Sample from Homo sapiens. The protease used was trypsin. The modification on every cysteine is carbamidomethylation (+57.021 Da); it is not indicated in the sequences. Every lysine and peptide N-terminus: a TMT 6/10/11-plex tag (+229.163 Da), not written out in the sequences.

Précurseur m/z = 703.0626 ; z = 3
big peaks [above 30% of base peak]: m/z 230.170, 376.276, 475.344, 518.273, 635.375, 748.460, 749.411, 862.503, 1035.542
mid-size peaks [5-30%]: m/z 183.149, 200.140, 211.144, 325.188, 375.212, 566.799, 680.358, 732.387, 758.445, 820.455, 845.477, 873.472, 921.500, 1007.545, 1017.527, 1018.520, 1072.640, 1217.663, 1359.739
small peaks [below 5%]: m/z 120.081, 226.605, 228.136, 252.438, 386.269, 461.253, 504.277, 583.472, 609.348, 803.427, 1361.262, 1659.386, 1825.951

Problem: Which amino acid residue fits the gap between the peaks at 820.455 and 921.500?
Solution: It works out to 101.045, which fits threonine (T) (residue mass 101.048).

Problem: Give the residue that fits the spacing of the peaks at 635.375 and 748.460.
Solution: Between the peaks lies a gap of 113.085, matching leucine or isoleucine (L/I), for which the residue mass is 113.084.

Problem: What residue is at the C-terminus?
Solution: Lysine (K)

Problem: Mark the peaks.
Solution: y1 at 376.276 | y2 at 475.344 | y3 at 635.375 | y4 at 748.460 | y5 at 862.503 | y7 at 1072.640 | b1 at 386.269 | b4 at 749.411 | b4^2 at 375.212 | b5 at 820.455 | b6 at 921.500 | b6^2 at 461.253 | b7 at 1035.542 | b7^2 at 518.273 | b8^2 at 566.799 | b10^2 at 680.358 | y5-17 at 845.477 | b4-17 at 732.387 | b5-17 at 803.427 | b7-18 at 1017.527 | b7-17 at 1018.520 | a7 at 1007.545 | int(PL-28) at 183.149 | int(LN-28) at 200.140 | int(PL) at 211.144 | int(LN) at 228.136 | int(NPL) at 325.188 | imm. F at 120.081 | tag ion at 230.170

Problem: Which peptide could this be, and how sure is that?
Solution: RTFDATNPLNLCVK - very strong, 99%

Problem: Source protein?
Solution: Serine/threonine-protein kinase Nek9 (NEK9, Q8TD19), residues 249 to 262.

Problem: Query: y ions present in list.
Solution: y1, y2, y3, y4, y5 and y7.

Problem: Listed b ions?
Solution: b1, b4, b5, b6, b7, b8 and b10.